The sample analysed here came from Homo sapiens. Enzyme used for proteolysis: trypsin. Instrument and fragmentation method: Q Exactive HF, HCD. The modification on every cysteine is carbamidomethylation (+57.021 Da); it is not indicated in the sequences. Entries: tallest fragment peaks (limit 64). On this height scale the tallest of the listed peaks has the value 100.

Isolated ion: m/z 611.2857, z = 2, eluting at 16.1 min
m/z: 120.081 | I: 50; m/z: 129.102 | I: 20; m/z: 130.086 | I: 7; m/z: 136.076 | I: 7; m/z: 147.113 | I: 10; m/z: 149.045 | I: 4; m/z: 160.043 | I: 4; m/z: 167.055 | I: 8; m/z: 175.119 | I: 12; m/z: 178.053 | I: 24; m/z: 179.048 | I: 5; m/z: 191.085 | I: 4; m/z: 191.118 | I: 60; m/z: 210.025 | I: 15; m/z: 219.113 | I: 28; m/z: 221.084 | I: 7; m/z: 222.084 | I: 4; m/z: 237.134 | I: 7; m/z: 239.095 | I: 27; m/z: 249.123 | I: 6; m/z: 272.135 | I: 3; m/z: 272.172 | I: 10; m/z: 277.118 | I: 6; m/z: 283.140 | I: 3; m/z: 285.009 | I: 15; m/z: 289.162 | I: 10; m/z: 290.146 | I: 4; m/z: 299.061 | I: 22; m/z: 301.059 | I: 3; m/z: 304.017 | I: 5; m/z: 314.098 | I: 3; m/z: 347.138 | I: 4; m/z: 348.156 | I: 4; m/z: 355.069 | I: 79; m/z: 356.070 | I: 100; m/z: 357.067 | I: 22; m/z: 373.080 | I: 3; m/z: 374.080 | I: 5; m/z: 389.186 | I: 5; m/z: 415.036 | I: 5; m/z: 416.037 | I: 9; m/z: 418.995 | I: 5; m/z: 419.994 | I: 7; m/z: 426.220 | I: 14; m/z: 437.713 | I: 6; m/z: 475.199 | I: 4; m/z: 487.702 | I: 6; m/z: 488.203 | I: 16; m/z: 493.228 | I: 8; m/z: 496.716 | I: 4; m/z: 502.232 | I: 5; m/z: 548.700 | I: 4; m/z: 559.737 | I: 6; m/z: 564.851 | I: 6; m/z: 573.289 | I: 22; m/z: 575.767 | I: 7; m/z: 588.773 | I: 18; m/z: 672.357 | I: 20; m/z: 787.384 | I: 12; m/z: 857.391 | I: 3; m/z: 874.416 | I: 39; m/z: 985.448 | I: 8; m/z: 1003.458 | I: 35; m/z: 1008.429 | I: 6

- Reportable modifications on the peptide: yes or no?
  None.

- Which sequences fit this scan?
  AFESDVFHNR - 99%

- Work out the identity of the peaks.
  120.081 immonium F
175.119 y1
191.118 a2
219.113 b2
272.135 y2-NH3
289.162 y2
348.156 b3
426.220 y3
437.713 y7^2
493.228 y8-H2O^2
502.232 y8^2
573.289 y4
575.767 y9^2
672.357 y5
787.384 y6
857.391 y7-NH3
874.416 y7
985.448 y8-H2O
1003.458 y8

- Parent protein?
  TRAF-type zinc finger domain-containing protein 1 (TRAFD1, O14545), residues 188 to 197.

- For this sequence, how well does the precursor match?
  Compared with the calculated m/z (611.2860), the error amounts to -0.5 ppm.